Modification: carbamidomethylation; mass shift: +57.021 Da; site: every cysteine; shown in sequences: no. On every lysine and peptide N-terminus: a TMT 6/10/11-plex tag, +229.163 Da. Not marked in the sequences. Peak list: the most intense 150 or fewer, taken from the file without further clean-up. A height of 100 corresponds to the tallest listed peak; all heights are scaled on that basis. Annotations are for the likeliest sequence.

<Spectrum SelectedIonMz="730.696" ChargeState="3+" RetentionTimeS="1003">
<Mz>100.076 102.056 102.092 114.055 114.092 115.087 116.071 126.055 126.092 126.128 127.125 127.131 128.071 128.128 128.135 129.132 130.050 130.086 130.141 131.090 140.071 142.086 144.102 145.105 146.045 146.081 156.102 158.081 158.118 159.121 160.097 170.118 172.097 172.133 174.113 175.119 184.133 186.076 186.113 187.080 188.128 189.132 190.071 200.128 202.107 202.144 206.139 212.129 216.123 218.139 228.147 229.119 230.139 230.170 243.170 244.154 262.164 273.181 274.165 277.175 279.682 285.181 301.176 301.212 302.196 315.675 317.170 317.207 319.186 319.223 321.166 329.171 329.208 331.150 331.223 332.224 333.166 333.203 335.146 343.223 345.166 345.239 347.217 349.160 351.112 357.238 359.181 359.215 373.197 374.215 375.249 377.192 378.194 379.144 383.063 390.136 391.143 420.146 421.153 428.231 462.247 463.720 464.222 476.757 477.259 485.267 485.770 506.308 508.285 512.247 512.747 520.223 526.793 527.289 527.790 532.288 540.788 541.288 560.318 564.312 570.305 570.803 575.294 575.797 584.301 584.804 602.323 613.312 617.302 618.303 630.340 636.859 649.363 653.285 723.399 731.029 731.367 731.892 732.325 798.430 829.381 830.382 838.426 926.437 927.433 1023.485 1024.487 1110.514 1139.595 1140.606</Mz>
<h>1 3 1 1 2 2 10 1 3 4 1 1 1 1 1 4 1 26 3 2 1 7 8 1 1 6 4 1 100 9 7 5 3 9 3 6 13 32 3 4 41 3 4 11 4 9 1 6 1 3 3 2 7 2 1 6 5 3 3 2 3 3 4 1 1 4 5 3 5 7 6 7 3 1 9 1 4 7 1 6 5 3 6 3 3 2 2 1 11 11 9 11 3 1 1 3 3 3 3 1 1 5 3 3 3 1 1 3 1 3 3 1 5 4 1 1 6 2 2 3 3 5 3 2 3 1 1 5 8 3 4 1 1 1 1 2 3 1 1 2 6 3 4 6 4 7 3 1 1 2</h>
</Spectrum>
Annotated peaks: 102.06 -> immonium E, 126.13 -> reporter, 127.13 -> reporter, 127.13 -> reporter, 128.13 -> reporter, 128.14 -> reporter, 129.13 -> reporter, 130.14 -> reporter, 175.12 -> y1+, 230.17 -> intact tag, 315.68 -> b3++, 331.22 -> a1+, 332.22 -> a1+ isotope, 359.22 -> b1+, 374.22 -> y3+, 428.23 -> b6++, 463.72 -> y8++, 464.22 -> y8++ isotope, 476.76 -> b7++, 477.26 -> b7++ isotope, 512.25 -> y9++, 512.75 -> y9++ isotope, 540.79 -> b8++, 541.29 -> b8++ isotope, 575.29 -> b9-H2O++, 575.80 -> b9-H2O++ isotope, 584.30 -> b9++, 584.80 -> b9++ isotope, 613.31 -> b3-NH3+, 617.30 -> y5+, 618.30 -> y5+ isotope, 630.34 -> b3+, 732.33 -> y6+, 798.43 -> b5+, 829.38 -> y7+, 830.38 -> y7+ isotope, 838.43 -> b6-NH3+, 926.44 -> y8+, 927.43 -> y8+ isotope, 1023.49 -> y9+, 1024.49 -> y9+ isotope, 1110.51 -> y10+
Peptide: ERDPAGPQSPPPDQDAQR
How sure: 99%
Close rivals: -
Formula: C88[13C]4H145N28[15N]O33
Theoretical neutral mass: 2189.0664 Da
Matched intensity: 21%
Cleavages seen: 13 of 17
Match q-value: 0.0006
From protein: Tyrosine-protein phosphatase non-receptor type 13 (Ptpn13, Q64512)
Location: 1448-1465
Organism: Mus musculus
Observed mass: 2189.066 Da

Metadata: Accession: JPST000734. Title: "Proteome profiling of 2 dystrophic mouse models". This sample is of Mus musculus origin. Experimental condition: strain: C57BL/6 background; material: tibialis anterior muscle; health: mixed: healthy and Duchenne muscular dystrophy models; multiplexed genotypes: wild type, mdx, mdx52 (3 mice each); fraction: IEF fraction 22. Proteins were cut into peptides with trypsin. The spectra come from Q Exactive, and fragmentation was by HCD.